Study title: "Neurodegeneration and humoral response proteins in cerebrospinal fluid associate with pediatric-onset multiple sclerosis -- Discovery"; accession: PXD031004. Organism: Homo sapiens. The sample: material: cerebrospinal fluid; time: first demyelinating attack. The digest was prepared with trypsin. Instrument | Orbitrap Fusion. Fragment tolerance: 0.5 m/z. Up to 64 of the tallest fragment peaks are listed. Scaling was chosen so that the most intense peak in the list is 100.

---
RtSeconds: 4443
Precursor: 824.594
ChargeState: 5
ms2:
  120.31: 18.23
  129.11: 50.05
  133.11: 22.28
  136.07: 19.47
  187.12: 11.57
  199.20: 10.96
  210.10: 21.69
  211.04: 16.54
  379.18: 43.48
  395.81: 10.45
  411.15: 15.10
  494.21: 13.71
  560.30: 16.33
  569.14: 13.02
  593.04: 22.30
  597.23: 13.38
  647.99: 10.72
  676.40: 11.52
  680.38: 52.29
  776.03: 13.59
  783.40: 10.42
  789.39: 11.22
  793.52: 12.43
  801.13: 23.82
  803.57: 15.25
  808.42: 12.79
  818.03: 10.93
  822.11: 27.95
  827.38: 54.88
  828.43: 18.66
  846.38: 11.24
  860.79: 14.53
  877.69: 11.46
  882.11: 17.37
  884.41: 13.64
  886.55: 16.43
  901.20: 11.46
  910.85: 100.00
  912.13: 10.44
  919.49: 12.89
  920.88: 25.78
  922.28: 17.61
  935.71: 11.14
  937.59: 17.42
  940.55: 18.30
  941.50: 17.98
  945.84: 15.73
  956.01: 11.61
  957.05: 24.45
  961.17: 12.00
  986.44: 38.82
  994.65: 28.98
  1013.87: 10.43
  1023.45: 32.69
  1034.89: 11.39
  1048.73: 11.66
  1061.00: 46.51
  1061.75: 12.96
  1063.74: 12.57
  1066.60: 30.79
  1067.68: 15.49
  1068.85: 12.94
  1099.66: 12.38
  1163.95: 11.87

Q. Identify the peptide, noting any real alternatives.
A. GESHWVDDDC(cam)EEIKAAEC(cam)PAGFVRPPLIIFSVDGFR
Confidence: 99%
Lower-ranked matches: none

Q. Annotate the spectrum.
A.
mz,ion
379.18,y3
494.21,y4
680.38,y6
827.38,y7
940.55,y8
808.42,y14++
910.85,y16++
994.65,y18++
187.12,b2
411.15,b4
597.23,b5
886.55,b15++
986.44,b17++
1066.60,b18++
828.43,y7 13C

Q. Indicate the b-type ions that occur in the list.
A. b2, b4, b5, b15, b17 and b18.